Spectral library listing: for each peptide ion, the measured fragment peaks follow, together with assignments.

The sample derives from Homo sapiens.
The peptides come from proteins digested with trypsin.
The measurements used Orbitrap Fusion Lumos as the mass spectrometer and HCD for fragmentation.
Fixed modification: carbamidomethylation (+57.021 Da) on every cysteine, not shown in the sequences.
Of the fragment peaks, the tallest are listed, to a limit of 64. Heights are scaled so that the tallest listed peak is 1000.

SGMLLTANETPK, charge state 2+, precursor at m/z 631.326
760.383|1000 "y7"
276.101|914 "b3"
874.470|853
104.053|759 "imm. M"
873.466|727 "y8"
820.404|720
244.166|567 "y2"
279.098|486
288.203|473
143.118|449
811.860|436
120.081|403
861.882|379
175.119|377
606.309|372
659.336|371 "y6"
389.186|363 "b4"
987.555|361
933.488|348
201.123|313
811.359|312
645.808|310
986.552|289 "y9"
1149.562|286
705.378|278
703.322|266
768.344|263
312.155|263
173.129|250
249.124|248
1062.530|241
136.076|232
231.080|230
767.842|216
330.166|205
147.113|181 "y1"
171.113|180
345.214|170 "y3"
178.250|170
426.166|166
183.113|164
129.102|163 "y1-H2O"
215.139|157
221.128|154
178.260|153
110.071|145
588.300|143 "y5"
217.082|141
438.272|138
189.087|138
217.137|130
856.454|121
361.190|116 "a4"
336.155|109
226.155|108 "y2-H2O"
855.457|105 "y8-H2O"
197.128|105
743.376|103
344.164|103
398.171|99
622.819|95 "prec-NH3(2+)"
159.092|91
517.233|89
457.249|89
Reliability: 99%